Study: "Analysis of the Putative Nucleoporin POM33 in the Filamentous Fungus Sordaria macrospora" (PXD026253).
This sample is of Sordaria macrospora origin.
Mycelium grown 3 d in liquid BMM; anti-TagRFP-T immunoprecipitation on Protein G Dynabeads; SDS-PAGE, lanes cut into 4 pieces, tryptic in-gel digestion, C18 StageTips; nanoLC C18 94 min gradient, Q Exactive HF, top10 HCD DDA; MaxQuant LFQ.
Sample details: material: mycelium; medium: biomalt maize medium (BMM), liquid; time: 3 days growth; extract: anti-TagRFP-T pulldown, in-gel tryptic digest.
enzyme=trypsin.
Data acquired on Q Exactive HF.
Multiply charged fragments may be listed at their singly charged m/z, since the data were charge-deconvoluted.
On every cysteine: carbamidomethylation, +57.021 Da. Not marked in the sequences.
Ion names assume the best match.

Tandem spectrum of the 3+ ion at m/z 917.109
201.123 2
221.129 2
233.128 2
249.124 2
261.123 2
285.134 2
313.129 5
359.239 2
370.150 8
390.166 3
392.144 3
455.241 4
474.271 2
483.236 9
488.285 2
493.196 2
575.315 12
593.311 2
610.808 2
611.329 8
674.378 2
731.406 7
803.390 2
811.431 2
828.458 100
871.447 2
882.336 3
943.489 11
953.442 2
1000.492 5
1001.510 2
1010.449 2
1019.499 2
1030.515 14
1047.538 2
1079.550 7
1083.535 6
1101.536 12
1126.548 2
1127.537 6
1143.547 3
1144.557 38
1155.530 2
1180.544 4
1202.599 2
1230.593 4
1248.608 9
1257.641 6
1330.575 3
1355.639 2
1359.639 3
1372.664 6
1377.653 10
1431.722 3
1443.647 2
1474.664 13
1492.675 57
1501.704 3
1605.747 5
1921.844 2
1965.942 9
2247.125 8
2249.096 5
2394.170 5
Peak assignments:
359.239: y(3) +ALR
488.285: y(4) +E
575.315: y(5) +S
674.378: y(6) +V
731.406: y(7) +G
828.458: y(8) +P
943.489: y(9) +D
1030.515: y(10) +S
1144.557: y(11) +N
1257.641: y(12) +I
1372.664: y(13) +D
1501.704: y(14) +E
313.129: b(2) +(fo)-HF
370.150: b(3) +G
483.236: b(4) +L
611.329: b(5) +K
871.447: b(7) +PY
1000.492: b(8) +E
1101.536: b(9) +T
1248.608: b(10) +F
1377.653: b(11) +E
1492.675: b(12) +D
1605.747: b(13) +I
803.390: b(13)(2+)
1921.844: b(16) +NSD
811.431: y(8)-17
1126.548: y(11)-18
1127.537: y(11)-17
1355.639: y(13)-17
2249.096: y(20)-18
593.311: b(5)-18
1083.535: b(9)-18
1230.593: b(10)-18
1359.639: b(11)-18
1474.664: b(12)-18
285.134: a(2)
455.241: a(4)
221.129: internal-TF-28
233.128: internal-PY-28
249.124: internal-TF
261.123: internal-PY
390.166: internal-PYE
392.144: internal-FED
493.196: internal-TFED
Best match: (fo)-HFGLKPYETFEDINSDPGVSEALR (confidence 80%); alternatively HFGLK(fo)PYETFEDINSDPGVSEALR (confidence 5%)
Organism: Sordaria macrospora | Measured neutral mass: 2748.305 Da